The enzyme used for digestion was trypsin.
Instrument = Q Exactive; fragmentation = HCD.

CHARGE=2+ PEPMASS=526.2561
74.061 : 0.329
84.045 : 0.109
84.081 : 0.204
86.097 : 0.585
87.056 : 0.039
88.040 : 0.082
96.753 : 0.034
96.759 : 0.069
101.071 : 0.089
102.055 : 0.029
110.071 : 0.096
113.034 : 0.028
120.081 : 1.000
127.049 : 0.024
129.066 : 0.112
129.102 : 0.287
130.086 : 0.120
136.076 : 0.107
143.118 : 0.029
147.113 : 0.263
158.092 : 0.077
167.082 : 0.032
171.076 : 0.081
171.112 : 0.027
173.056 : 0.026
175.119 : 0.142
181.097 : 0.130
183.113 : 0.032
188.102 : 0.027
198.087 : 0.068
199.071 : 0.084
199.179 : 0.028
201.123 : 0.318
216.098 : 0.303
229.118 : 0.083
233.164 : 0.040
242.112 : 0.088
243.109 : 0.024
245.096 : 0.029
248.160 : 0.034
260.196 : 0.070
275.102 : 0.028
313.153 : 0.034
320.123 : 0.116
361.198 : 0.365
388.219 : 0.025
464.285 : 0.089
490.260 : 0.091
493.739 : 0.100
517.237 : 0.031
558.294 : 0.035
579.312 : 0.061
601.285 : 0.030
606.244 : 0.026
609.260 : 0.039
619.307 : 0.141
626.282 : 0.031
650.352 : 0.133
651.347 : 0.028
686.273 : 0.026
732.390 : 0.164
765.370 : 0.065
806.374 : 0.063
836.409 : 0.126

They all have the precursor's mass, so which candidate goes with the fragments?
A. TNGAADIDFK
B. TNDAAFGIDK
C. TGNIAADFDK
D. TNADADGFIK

Option D: TNADADGFIK. b and y ions with a match: 3 for A, 6 for B, 1 for C and 8 for D.

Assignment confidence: 0.99
Matched peaks:
  74.061 a(1)
  84.081 Imm-K-NH3
  86.097 Imm-L/I
  87.056 Imm-N
  88.040 Imm-D
  120.081 Imm-F
  129.102 y(1)-H2O
  130.086 y(1)-NH3
  147.113 y(1)
  173.056 int. DG
  188.102 a(2)
  198.087 b(2)-H2O
  199.071 b(2)-NH3
  216.098 b(2)
  260.196 y(2)
  320.123 int. DGF
  464.285 y(4)
  579.312 y(5)
  650.352 y(6)
  765.370 y(7)
  836.409 y(8)